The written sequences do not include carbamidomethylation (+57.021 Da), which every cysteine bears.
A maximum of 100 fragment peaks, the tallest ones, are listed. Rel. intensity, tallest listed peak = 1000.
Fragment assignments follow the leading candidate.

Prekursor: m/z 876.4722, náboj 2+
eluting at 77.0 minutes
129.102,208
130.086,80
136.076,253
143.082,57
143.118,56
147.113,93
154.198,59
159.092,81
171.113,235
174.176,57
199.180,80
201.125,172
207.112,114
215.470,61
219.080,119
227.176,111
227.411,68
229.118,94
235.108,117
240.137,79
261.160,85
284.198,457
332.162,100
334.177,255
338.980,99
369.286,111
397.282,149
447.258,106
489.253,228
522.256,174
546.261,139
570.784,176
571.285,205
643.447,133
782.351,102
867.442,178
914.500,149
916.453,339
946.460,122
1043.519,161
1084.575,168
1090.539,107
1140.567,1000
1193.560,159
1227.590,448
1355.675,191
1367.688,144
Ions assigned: 489.253 y3, 946.460 y7, 1043.519 y8, 522.256 y8²⁺, 1140.567 y9, 570.784 y9²⁺, 1227.590 y10, 1355.675 y11, 171.113 b2, 284.198 b3, 397.282 b4, 143.118 a2, 369.286 a4, 199.180 internal-LL-CO, 201.125 internal-IS, 227.176 internal-LL, 159.092 immonium W, 571.285 y9²⁺ isotope
Candidate peptides: {"AVLLQSPPPCISQWR": "99%"}
Cleavages seen: 8 of 14
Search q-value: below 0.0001
Precursor neutral mass: 1750.930 Da

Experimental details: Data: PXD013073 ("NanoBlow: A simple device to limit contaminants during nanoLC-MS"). The sample was taken from Mus musculus. Enzyme used for proteolysis: trypsin. Instrument = Q Exactive; fragmentation = HCD.